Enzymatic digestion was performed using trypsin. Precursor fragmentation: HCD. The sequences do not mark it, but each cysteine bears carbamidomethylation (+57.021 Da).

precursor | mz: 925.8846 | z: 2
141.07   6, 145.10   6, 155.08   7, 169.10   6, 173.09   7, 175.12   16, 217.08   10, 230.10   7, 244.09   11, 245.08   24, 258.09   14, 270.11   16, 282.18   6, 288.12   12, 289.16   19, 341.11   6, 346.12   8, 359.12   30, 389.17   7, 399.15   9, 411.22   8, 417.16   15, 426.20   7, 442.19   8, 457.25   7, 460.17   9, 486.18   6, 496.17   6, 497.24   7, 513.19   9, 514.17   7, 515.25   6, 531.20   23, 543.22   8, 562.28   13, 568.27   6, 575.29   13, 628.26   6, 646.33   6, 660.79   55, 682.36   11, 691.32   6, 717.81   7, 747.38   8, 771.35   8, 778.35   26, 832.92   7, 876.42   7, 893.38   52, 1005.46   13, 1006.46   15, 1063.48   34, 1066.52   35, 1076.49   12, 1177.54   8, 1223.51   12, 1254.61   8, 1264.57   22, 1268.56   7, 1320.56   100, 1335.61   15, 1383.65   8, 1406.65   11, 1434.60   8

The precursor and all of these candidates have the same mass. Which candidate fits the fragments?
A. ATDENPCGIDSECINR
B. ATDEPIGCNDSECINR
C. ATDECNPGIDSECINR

A, sequence ATDENPCGIDSECINR.

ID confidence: 99%
Fragment annotation:
145.10	a2
155.08	b2-H2O
173.09	b2
175.12	y1
217.08	int TD
230.10	int PC-CO
244.09	int EN
245.08	int DE
258.09	int PC
270.11	b3-H2O
288.12	b3
289.16	y2
341.11	int DEN-H2O
346.12	int TDE
359.12	int DEN
389.17	a4
399.15	b4-H2O
417.16	b4
460.17	int TDEN
513.19	b5-H2O
514.17	b5-NH3
531.20	b5
543.22	int PCGID
562.28	y4
628.26	b6
660.79	y11^2
691.32	y5
717.81	y12^2
778.35	y6
893.38	y7
1006.46	y8
1063.48	y9
1223.51	y10
1320.56	y11
1434.60	y12